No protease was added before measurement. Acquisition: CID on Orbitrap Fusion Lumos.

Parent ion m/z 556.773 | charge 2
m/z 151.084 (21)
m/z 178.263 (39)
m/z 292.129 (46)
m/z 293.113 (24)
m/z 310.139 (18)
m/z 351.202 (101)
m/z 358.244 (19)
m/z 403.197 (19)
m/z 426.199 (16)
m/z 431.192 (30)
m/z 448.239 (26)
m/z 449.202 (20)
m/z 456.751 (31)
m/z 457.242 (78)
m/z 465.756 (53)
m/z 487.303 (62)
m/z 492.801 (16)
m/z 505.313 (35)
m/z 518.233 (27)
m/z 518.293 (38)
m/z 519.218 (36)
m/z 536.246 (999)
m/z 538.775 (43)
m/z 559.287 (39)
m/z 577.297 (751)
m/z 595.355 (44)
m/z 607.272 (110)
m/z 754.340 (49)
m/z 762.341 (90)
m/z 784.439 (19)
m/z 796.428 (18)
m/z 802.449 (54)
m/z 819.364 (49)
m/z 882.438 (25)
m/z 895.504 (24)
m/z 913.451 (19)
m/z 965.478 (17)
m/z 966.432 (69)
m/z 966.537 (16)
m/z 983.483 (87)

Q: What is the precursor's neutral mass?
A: With 1.00728 as the proton mass, (m/z − 1.00728) × 2 = 1111.531 Da.

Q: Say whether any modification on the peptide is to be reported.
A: Modifications to report: none.

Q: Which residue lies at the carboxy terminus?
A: Lysine, written K.

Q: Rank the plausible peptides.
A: RTYDPEGFK
Estimated confidence: 99%
Close rivals: n/a

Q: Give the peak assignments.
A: y3 351.202 | internal-PEGF 431.192 | b4-H2O 518.233 | b4-NH3 519.218 | b4 536.246 | y5-H2O 559.287 | y5 577.297 | b6 762.341 | b7 819.364 | b8 966.432
Apparently also in the isolation window: KTKFPAEQY (2+, m/z 556.29): y2 310.139 | b3 358.244 | b4 505.313 | y5 607.272 | y6 754.340 | b7 802.449 | y7 882.438 | y8 983.483